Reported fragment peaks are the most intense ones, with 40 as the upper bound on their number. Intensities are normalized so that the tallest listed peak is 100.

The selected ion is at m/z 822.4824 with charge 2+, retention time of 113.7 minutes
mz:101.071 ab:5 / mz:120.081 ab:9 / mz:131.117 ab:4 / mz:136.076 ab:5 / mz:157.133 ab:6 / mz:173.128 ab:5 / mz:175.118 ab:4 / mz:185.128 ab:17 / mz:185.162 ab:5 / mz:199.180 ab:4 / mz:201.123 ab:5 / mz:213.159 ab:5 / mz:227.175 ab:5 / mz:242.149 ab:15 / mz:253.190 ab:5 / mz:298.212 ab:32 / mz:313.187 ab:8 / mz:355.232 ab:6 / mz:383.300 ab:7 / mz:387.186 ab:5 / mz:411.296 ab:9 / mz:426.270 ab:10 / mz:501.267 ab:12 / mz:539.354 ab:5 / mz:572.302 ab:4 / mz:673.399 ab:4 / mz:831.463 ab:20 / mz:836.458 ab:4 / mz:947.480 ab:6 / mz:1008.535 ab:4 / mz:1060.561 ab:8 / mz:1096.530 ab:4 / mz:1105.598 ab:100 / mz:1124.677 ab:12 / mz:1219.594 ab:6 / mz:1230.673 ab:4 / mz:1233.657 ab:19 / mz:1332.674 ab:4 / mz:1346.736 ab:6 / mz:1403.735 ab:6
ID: LALLQPTAYLVNTAR (confident)
Mods: none; Calculated mass: 1642.9406 Da; Neutral mass: 1642.950 Da; Residues the ladder does not order: L1-A2, P6-A8, L10-A14
Fragment ions: {"1105.598": "y10", "298.212": "b3", "1233.657": "y11", "185.128": "b2", "411.296": "b4", "383.300": "a4", "355.232": "int(LLQ)", "157.133": "a2", "1346.736": "y12", "227.175": "int(LL)", "185.162": "int(LV-CO)", "136.076": "imm(Y)", "213.159": "int(LV)", "101.071": "imm(Q)", "539.354": "b5", "175.118": "y1", "673.399": "y6", "199.180": "int(LL-CO)", "836.458": "y7"}
Probably mixed in: LQAIDSWPPYDIVK (2+, m/z 822.94): b2 242.149, b3 313.187, b4 426.270, y7 831.463, y10 1219.594, y11 1332.674

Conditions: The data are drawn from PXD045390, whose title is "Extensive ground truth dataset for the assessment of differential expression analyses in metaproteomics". The enzyme used for digestion was trypsin. Run on Orbitrap Exploris 480, fragmented with HCD.